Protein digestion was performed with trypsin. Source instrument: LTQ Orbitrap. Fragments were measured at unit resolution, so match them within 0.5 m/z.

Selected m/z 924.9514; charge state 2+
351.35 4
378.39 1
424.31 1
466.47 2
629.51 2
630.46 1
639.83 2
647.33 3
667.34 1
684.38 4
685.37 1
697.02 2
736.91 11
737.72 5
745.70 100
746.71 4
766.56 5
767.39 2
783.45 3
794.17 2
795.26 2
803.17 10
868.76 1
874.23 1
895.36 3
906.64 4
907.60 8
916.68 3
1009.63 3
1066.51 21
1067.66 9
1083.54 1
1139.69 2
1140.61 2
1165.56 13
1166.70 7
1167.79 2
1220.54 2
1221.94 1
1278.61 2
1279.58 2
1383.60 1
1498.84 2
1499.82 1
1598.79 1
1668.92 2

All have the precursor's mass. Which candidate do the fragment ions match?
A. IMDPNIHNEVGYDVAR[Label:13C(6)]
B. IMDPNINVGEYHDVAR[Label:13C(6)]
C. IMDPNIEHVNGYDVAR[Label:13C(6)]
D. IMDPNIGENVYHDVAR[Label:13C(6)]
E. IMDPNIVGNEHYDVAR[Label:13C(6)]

E, namely IMDPNIVGNEHYDVAR[Label:13C(6)]. Totals of matched b and y ions: 15 for A, 16 for B, 15 for C, 15 for D and 21 for E.

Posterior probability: 99%
Annotation: 745.70 y13++, 1066.51 y9, 1165.56 y10, 803.17 y14++, 1067.66 y9 isotope, 1166.70 y10 isotope, 351.35 y3, 684.38 b6, 783.45 b7, 1009.63 y8, 895.36 y7, 794.17 y14-H2O++, 639.83 y11++, 466.47 y4, 629.51 y5, 1668.92 b15, 1083.54 b10, 685.37 b6 isotope, 630.46 y5 isotope